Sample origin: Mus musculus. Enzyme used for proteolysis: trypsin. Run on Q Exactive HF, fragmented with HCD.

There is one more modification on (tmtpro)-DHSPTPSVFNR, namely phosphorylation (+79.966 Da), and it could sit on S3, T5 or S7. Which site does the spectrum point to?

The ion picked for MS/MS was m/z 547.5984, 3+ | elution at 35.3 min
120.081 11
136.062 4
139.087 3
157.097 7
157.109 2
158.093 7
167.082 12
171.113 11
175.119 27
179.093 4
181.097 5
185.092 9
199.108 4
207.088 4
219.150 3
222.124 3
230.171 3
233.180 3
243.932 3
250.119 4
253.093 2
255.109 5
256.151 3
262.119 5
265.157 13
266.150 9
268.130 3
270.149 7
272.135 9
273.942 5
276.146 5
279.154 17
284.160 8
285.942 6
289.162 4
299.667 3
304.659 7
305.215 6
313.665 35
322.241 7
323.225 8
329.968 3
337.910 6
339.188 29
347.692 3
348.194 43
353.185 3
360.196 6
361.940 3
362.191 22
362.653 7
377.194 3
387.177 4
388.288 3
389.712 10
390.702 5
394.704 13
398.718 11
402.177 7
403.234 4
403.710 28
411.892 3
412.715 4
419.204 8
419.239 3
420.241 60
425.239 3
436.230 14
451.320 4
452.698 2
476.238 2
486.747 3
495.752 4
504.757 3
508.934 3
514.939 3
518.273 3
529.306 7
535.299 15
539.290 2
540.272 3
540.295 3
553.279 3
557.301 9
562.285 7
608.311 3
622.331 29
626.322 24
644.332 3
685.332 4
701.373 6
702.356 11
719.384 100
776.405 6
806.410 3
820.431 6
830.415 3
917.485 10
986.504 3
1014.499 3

Agreement with b3++ at 362.653, y7 at 820.431 and y8 at 917.485 is found for S3 but not for T5. y5 at 622.331, y6 at 719.384 and y8 at 917.485 can be explained by S3 but not by S7. site: S3 | peptide: (tmtpro)-DHS(ph)PTPSVFNR.

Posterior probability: 99%
Annotated peaks: 175.12 is y1, 289.16 is y2, 436.23 is y3, 535.30 is y4, 622.33 is y5, 719.38 is y6, 360.20 is y6++, 820.43 is y7, 917.49 is y8, 420.24 is b1, 557.30 is b2, 279.15 is b2++, 362.65 is b3++, 157.11 is y1-H2O, 158.09 is y1-NH3, 272.14 is y2-NH3, 419.20 is y3-NH3, 518.27 is y4-NH3, 701.37 is y6-H2O, 702.36 is y6-NH3, 986.50 is y9-H3PO4, 562.29 is y10-H3PO4++, 539.29 is b2-H2O, 270.15 is b2-H2O++, 626.32 is b3-H3PO4, 313.67 is b3-H3PO4++, 362.19 is b4-H3PO4++, 402.18 is b4-H2O++, 412.72 is b5-H3PO4++, 452.70 is b5-H2O++, 504.76 is b7-H3PO4++, 529.31 is a2, 514.94 is precursor-H3PO4+++, 157.10 is internal PS-CO, 167.08 is internal PS-H2O, 171.11 is internal PT-CO, 181.10 is internal PT-H2O, 185.09 is internal PS, 199.11 is internal PT, 262.12 is internal FN, 266.15 is internal PSV-H2O, 284.16 is internal PSV, 120.08 is imm. F, 305.22 is tag ion